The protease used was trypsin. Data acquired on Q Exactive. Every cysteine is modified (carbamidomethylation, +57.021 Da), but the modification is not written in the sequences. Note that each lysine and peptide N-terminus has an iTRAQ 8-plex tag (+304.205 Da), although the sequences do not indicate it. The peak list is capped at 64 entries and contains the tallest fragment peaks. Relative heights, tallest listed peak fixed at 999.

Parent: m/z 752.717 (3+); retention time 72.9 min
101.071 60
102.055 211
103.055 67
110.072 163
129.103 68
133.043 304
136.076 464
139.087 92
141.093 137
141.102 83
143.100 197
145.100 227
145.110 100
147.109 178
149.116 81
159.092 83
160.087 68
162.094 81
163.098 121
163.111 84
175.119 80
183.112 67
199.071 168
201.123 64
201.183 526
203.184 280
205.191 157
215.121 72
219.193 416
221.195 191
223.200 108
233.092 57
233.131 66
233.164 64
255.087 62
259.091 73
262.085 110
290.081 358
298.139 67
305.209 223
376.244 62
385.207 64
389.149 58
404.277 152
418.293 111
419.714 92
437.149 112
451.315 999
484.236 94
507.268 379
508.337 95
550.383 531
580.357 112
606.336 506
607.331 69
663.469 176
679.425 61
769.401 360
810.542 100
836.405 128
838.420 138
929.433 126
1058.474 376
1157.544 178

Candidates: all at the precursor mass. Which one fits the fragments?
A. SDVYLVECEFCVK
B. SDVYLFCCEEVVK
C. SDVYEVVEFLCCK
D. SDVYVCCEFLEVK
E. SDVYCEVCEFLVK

Option E. Per candidate, the matched b and y ions number 5 for A, 5 for B, 4 for C, 6 for D and 10 for E.

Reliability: 0.99
Peak identities: 451.32 y1, 550.38 y2, 606.34 b3, 136.08 Y immonium, 507.27 b2, 1058.47 b6, 769.40 b4, 133.04 C(cam) immonium, 305.21 whole tag, 102.06 E immonium, 1157.54 b7, 663.47 y3, 929.43 b5, 437.15 internal CEF, 810.54 y4, 389.15 internal CEV